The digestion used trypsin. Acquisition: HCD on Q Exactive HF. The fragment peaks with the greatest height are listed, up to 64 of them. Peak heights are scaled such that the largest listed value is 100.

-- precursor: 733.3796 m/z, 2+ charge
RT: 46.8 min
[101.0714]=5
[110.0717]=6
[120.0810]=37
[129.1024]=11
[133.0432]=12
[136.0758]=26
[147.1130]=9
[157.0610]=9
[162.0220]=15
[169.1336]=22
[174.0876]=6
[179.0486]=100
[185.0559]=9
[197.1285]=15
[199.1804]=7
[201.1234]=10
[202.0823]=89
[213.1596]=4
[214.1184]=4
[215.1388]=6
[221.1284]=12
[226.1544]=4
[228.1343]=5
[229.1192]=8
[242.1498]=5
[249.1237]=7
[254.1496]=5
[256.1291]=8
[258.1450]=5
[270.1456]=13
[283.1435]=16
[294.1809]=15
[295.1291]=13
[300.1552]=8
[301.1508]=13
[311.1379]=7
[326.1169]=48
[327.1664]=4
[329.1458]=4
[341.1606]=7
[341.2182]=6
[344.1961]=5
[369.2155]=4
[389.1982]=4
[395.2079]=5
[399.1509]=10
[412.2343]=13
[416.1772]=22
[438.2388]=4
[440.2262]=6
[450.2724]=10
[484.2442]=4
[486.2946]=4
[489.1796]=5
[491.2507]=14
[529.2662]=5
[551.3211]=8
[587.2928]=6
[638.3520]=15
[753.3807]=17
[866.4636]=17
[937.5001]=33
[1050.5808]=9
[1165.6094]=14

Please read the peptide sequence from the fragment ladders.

With m/z 733.3796 and charge 2+, the precursor has a neutral mass of 1464.745 Da.

y ladder, read from the C-terminal end, beginning with water plus a proton (19.018):
y1 147.1130: +128.0952 = K
y2 294.1809: +147.0679 = F
y 450.2724: +156.0915 = a gap, perhaps R, or G + V
y 551.3211: +101.0487 = T
y 638.3520: +87.0309 = S
y 753.3807: +115.0287 = D
y 866.4636: +113.0829 = L/I
y 937.5001: +71.0365 = A
y 1050.5808: +113.0807 = L/I
y 1165.6094: +115.0286 = D
MH+ exceeds the last y ion by 300.14, corresponding to an open gap

b ladder as read from the N-terminus, with a proton (1.007) as the base:
b2 202.0823: +201.0750 = a gap, perhaps N + S
b3 301.1508: +99.0685 = V
b4 416.1772: +115.0264 = D
b5 529.2662: +113.0890 = L/I

Partial sequence: <gap 201.0750>VDLALDST<gap 156.0915>FK. Read L as L or I.

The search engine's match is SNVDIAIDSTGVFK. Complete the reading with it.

201.0750: SN, 201.075 by calculation
156.0915: GV, 156.090 by calculation
Calculated mass 1464.746 Da; observed 1464.745 Da.

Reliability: 99%
Annotation:
mz,ion
147.1130,y1
294.1809,y2
450.2724,y4
551.3211,y5
638.3520,y6
753.3807,y7
866.4636,y8
937.5001,y9
1050.5808,y10
1165.6094,y11
202.0823,b2
301.1508,b3
416.1772,b4
529.2662,b5
129.1024,y1-H2O
185.0559,b2-NH3
283.1435,b3-H2O
399.1509,b4-NH3
174.0876,a2
201.1234,internal DI-CO
214.1184,internal NV
229.1192,internal DI
258.1450,internal TGV
300.1552,internal DIA
329.1458,internal NVD
120.0810,immonium F